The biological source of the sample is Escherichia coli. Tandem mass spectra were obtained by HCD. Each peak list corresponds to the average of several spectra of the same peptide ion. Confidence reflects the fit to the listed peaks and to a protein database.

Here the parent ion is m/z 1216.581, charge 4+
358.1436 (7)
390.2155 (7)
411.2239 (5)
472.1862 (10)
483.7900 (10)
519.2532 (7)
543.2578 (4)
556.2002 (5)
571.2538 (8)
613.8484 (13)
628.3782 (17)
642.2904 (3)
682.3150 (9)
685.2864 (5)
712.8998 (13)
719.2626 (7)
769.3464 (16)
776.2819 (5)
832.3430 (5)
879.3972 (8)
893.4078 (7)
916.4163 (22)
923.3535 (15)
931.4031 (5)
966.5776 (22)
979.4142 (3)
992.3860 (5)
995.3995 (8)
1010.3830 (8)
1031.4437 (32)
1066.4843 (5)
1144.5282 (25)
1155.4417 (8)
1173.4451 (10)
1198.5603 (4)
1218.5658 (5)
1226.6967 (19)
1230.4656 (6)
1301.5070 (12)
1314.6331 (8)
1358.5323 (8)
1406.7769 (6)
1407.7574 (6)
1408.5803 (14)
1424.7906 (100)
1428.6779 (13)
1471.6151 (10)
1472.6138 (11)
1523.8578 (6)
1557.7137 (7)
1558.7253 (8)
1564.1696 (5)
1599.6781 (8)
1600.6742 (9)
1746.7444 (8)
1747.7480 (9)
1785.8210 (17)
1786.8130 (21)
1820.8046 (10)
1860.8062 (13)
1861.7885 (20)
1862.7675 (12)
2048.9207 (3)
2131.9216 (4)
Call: FMSTAM(+15.99)FYPC(+57.02)N(+0.98)YGYIN(+0.98)HTLSLDGDPVDVLVPTPYPLQPGSVIR
Est. probability: 40%
Runners-up: FM(+15.99)STAMFYPC(+57.02)N(+0.98)YGYIN(+0.98)HTLSLDGDPVDVLVPTPYPLQPGSVIR, probability 20%
Assignments under the best match: internal PVDV = 411.2239; y9 2+ = 483.7900; y11 2+ = 613.8484; y6 = 628.3782; y13 2+ = 712.8998; b7 = 832.3430; b8-CH4SO = 931.4031; y9 = 966.5776; b8 = 995.3995; y11 = 1226.6967; y13-H2O = 1406.7769; y13-NH3 = 1407.7574; y13 = 1424.7906; y14 = 1523.8578